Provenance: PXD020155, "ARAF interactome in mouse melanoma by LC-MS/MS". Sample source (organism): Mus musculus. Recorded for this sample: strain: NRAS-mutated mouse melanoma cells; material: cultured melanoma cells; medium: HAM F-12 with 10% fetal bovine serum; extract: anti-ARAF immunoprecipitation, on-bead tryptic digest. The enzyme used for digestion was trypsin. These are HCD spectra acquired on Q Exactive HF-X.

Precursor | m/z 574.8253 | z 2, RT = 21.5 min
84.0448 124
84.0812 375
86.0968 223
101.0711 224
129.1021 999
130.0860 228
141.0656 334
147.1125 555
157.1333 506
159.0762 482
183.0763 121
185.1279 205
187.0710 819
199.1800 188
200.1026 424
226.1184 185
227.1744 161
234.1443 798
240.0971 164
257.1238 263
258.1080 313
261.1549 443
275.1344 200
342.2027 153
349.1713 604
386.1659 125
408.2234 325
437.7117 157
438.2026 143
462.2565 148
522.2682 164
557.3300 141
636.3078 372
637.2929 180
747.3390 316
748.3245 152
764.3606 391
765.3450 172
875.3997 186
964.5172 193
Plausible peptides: {"AIEAFREGKK": "about even, 60%"}
Observed mass: 1147.636 Da
Ions assigned: 84.0448: imm. E-H2O, 84.0812: imm. K-NH3, 86.0968: imm. L/I, 129.1021: y_1-H2O, 130.0860: y_1-NH3, 147.1125: y_1, 157.1333: a_2, 185.1279: b_2, 964.5172: y_8